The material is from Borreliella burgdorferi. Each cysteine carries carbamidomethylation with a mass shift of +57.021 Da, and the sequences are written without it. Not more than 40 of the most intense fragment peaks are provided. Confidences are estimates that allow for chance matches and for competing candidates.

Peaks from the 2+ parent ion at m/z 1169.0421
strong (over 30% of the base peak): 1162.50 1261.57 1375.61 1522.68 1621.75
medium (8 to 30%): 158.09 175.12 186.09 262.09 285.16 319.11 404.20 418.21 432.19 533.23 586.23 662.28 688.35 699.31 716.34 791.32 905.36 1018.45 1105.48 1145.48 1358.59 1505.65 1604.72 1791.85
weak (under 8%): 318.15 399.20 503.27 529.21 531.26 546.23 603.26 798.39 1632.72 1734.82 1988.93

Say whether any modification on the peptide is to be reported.
Yes, the peptide bears oxidation on M5.

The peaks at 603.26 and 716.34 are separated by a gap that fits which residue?
The gap comes to 113.08. The residue that fits is leucine or isoleucine (L/I), residue mass 113.08.

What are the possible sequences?
NAVNM[+15.9949]GIVFNVGSLNEEDNER
ID confidence: secure, 99%

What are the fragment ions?
158.09: a2, 175.12: y1, 186.09: b2, 262.09: int NM[+15.9949], 285.16: b3, 318.15: int M[+15.9949]GI, 319.11: int NM[+15.9949]G, 399.20: b4, 418.21: y3, 432.19: int AVNM[+15.9949], 529.21: b5-NH3, 533.23: y4, 546.23: b5, 586.23: b6-NH3, 603.26: b6, 662.28: y5, 688.35: a7, 699.31: b7-NH3, 716.34: b7, 791.32: y6, 798.39: b8-NH3, 905.36: y7, 1018.45: y8, 1105.48: y9, 1145.48: y10-NH3, 1162.50: y10, 1261.57: y11, 1358.59: y12-NH3, 1375.61: y12, 1505.65: y13-NH3, 1522.68: y13, 1604.72: y14-NH3, 1621.75: y14, 1734.82: y15, 1791.85: y16, 1988.93: y18-CH4SO

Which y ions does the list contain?
y1, y3, y4, y5, y6, y7, y8, y9, y10, y11, y12, y13, y14, y15 and y16.